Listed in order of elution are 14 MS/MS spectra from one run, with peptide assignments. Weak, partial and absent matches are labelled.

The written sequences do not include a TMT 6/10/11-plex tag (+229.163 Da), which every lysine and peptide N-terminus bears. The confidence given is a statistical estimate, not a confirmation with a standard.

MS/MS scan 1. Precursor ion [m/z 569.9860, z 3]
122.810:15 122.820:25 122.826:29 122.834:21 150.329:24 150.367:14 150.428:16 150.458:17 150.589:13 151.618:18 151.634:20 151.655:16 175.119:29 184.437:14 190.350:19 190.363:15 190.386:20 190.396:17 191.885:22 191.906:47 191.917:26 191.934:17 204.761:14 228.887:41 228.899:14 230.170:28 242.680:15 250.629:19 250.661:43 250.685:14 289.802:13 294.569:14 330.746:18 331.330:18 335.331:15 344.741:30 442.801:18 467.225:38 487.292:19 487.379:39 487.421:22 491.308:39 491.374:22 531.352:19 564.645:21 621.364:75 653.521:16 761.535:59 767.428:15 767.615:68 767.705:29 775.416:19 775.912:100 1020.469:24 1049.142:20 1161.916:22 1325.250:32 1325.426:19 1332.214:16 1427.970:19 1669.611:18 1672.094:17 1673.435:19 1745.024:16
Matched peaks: no assignments
Call: not identified

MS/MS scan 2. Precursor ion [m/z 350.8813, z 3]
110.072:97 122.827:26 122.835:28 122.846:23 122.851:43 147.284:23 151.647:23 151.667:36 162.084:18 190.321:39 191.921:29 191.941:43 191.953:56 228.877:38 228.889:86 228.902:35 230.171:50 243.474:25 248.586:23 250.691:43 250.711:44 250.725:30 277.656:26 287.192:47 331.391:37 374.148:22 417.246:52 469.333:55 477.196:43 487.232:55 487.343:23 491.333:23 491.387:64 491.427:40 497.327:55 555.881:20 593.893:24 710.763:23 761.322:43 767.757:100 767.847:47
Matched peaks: no assignments
Call: none found

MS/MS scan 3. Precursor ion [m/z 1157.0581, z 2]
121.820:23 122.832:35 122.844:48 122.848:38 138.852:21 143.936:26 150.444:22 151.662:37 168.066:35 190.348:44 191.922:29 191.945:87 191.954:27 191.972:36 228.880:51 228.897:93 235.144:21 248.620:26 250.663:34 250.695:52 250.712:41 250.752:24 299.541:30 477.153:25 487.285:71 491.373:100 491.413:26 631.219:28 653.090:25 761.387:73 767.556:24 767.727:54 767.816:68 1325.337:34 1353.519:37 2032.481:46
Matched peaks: no assignments
Call: unidentified

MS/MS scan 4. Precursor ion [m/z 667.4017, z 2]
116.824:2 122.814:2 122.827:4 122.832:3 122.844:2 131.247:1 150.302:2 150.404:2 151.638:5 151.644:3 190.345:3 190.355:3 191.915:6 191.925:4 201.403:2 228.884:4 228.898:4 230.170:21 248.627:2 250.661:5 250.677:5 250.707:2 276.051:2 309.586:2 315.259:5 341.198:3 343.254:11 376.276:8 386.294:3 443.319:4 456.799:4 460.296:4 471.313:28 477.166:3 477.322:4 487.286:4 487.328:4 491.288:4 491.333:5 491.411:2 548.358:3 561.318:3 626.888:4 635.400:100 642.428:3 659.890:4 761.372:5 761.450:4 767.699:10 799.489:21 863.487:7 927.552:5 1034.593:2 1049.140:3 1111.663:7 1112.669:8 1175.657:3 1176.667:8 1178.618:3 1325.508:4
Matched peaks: 376.276 y1; 477.322 y2; 548.358 y3; 863.487 y6; 343.254 b1; 471.313 b2; 460.296 y2-NH3; 799.489 y6-CH4SO; 315.259 a1; 443.319 a2; 635.400 parent-CH4SO^2; 230.170 whole tag
Call: LQPAM(ox)ATK [0.70]

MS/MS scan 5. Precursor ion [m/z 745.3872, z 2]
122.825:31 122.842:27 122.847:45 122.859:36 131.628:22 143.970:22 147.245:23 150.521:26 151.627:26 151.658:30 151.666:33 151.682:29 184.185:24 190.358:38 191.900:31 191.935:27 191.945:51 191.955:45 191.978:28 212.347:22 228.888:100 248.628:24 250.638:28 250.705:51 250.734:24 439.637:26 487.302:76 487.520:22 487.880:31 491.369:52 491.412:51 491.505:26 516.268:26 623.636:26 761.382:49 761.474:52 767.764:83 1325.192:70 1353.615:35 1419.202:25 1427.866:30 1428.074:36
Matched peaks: no assignments
Call: not identified

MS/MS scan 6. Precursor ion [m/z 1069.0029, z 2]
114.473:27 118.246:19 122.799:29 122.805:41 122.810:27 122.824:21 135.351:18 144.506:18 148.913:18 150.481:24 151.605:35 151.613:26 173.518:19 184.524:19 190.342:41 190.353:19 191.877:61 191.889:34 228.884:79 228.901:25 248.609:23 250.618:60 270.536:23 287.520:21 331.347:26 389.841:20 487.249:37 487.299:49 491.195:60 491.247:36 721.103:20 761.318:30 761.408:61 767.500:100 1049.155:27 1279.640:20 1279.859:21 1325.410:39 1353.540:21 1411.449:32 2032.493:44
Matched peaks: no assignments
Call: no reliable match

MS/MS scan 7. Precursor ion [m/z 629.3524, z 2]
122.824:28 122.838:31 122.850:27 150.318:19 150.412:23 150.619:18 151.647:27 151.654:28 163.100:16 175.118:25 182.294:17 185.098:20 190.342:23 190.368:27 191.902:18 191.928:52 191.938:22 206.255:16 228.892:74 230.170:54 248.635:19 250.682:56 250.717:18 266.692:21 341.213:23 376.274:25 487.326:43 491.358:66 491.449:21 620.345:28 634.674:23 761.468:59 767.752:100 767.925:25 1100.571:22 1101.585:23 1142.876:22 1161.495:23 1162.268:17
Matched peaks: no assignments
Call: no reliable match

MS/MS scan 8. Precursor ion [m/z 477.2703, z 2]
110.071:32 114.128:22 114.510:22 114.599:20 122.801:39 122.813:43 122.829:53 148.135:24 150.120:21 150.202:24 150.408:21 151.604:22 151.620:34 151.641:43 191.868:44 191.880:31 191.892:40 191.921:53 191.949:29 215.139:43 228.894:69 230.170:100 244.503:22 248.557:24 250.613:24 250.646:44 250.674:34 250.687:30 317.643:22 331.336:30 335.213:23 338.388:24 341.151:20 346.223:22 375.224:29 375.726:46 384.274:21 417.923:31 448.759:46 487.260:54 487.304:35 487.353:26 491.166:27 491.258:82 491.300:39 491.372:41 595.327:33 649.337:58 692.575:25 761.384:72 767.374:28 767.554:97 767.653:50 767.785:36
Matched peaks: no assignments
Call: none found

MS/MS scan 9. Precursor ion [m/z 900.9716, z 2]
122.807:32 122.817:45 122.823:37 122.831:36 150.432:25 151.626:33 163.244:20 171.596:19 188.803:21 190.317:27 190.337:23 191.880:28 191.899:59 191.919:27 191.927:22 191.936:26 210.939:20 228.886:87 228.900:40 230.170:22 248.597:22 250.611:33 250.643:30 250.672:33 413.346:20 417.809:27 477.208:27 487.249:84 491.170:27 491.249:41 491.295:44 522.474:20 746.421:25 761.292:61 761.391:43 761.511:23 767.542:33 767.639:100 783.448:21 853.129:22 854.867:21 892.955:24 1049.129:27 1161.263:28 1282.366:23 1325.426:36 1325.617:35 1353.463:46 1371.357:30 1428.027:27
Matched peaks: no assignments
Call: none found

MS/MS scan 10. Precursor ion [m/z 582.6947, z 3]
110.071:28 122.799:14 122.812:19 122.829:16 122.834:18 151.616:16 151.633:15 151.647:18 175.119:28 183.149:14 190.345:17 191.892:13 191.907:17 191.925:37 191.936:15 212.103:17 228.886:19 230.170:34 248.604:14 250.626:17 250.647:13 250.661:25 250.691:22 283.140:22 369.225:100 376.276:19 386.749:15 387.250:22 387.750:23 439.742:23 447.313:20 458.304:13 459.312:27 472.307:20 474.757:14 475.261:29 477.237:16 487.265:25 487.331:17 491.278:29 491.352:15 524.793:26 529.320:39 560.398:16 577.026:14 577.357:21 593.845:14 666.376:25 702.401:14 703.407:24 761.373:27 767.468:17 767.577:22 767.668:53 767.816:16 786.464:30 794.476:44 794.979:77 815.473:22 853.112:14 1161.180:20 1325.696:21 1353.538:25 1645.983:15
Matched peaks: 376.276 y1; 447.313 y2; 560.398 y3; 387.250 b3^2; 472.307 b5^2; 529.320 b6^2; 593.845 b7^2; 577.026 parent-NH3^3; 230.170 whole tag; 577.357 parent-NH3^3+i
Call: AKDVANEIAK [0.80]

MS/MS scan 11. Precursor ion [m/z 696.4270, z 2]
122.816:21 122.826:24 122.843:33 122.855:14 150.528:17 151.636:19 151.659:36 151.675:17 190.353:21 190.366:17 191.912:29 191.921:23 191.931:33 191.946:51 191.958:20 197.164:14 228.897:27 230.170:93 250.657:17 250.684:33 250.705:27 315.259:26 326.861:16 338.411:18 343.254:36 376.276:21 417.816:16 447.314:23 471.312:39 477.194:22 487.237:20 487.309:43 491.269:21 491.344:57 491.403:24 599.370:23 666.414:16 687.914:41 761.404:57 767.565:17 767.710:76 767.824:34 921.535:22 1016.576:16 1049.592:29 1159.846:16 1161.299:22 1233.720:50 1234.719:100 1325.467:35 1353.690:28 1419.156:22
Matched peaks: 376.276 y1; 447.314 y2; 921.535 y6; 1049.592 y7; 343.254 b1; 471.312 b2; 599.370 b3; 1016.576 b7; 315.259 a1; 687.914 parent-NH3^2; 230.170 whole tag
Call: IQQAQFAK [0.65]

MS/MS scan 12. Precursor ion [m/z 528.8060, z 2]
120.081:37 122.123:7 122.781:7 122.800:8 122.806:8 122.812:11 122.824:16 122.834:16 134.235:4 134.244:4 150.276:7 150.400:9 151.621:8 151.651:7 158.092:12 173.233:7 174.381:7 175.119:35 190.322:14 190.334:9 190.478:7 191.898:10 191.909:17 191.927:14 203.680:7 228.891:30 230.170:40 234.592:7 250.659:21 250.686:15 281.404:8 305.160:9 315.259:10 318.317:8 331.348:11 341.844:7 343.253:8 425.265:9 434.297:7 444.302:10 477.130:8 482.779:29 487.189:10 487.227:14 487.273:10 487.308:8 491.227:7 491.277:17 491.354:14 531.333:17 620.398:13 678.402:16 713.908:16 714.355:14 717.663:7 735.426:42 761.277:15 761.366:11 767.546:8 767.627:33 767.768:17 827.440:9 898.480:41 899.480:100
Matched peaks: 175.119 y1; 714.355 y6; 343.253 b1; 444.302 b2; 531.333 b3; 678.402 b4; 735.426 b5; 158.092 y1-NH3; 305.160 y2-NH3; 315.259 a1; 120.081 immonium F; 230.170 whole tag
Call: ITSFGFR [0.75]

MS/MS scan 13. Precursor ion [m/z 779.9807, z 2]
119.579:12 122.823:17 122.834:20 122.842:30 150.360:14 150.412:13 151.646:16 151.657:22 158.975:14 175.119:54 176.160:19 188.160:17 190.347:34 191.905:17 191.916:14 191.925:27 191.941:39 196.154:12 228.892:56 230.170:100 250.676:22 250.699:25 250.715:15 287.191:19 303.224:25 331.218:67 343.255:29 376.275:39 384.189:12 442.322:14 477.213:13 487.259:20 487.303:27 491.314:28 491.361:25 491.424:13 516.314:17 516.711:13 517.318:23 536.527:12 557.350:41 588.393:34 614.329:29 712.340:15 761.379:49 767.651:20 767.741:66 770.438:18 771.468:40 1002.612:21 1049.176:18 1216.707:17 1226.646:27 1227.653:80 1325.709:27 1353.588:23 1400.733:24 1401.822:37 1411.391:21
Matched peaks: 376.275 y1; 1002.612 y7; 1216.707 y9; 343.255 b1; 442.322 b2; 557.350 b3; 230.170 whole tag
Call: IVDTINQAVK [0.55]

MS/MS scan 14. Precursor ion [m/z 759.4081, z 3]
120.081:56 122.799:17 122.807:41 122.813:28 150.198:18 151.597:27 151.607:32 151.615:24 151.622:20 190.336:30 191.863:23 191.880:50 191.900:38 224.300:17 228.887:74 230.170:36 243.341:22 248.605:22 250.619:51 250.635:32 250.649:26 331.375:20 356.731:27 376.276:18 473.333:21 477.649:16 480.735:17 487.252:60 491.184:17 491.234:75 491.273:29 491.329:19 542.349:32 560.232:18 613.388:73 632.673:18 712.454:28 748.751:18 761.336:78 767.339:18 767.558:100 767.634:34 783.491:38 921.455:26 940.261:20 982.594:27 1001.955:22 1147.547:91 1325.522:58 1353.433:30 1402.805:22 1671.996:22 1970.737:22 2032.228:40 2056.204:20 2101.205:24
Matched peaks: 921.455 y7; 1147.547 y9; 542.349 b3; 613.388 b4; 712.454 b5; 783.491 b6; 982.594 b8; 120.081 immonium F; 230.170 whole tag
Call: LAQAVAAQFPEFEAHYVR [0.90]
Elemental formula: C103[13C]4H159N26[15N]O28 | Calculated monoisotopic mass: 2275.1952 Da | Mass error: +3.2 ppm

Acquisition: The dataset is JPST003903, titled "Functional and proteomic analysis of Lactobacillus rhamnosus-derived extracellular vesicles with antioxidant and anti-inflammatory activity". Taxon: Lacticaseibacillus rhamnosus. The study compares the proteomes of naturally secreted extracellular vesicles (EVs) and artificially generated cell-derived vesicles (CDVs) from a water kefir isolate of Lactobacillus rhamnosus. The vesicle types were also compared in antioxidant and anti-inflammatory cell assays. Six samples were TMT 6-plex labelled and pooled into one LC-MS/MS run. The sample: strain: BS-Pro-8 (KCTC 15876BP); material: bacterial vesicles (extracellular vesicles and cell-derived vesicles, pooled); method: TMT 6-plex, nano-LC C18, Orbitrap Exploris 480; tmt channels: extracellular vesicles and cell-derived vesicles. Protease used: trypsin. Note that fragmentation was by HCD.